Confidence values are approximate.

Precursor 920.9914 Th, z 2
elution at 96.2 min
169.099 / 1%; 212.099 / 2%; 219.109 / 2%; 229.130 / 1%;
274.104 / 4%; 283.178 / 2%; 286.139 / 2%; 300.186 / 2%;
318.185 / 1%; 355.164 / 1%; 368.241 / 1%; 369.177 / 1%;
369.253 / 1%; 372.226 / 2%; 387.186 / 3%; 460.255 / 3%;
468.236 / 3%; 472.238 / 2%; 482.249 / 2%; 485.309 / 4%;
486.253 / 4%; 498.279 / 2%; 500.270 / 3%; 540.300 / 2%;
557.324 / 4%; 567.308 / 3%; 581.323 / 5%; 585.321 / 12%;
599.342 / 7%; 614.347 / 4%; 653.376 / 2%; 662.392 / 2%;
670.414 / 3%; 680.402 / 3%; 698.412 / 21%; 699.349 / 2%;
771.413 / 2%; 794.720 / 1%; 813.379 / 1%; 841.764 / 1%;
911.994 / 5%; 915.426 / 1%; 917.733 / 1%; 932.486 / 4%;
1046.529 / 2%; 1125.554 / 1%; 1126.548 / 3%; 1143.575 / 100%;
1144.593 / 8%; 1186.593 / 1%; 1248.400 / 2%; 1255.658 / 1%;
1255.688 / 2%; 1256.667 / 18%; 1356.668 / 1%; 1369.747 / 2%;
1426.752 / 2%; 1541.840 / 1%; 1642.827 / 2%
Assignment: VVTDGLLPNGNFELGPAK (confidence 0.99)
Calculated mass: 1839.9731 Da; Intensity explained: 74%; Cleavages seen: 11 of 17; Precursor neutral mass: 1839.968 Da; Order taken from the database: G10-F12, G15-K18
Peak annotations: int. TDG at 274.104; int. DGL at 286.139; b3 at 300.186; y4 at 372.226; int. TDGL at 387.186; b5 at 472.238; y5 at 485.309; a6 at 557.324; b6-H2O at 567.308; b6 at 585.321; y6 at 614.347; a7 at 670.414; b7-H2O at 680.402; b7 at 698.412; y15(2+) at 771.413; prec-H2O(2+) at 911.994; y9 at 932.486; y10 at 1046.529; y11-H2O at 1125.554; y11-NH3 at 1126.548; y11 at 1143.575; y12 at 1256.667; b13 at 1356.668; y13 at 1369.747; y14 at 1426.752; y16 at 1642.827

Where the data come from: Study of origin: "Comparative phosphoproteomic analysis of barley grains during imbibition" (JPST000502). Embryos from imbibed half-grains were extracted in 8 M urea, digested with Lys-C and trypsin, and SDB-XC desalted. Phosphopeptides were enriched by HAMMOC titania tips and analysed by LC-MS/MS on a TripleTOF 5600. Sample details: organism: Hordeum vulgare; strain: Golden Promise; material: embryo; extract: phosphopeptide enrichment (HAMMOC, titania). Digestion of the proteins employed trypsin. Acquired on TripleTOF 5600.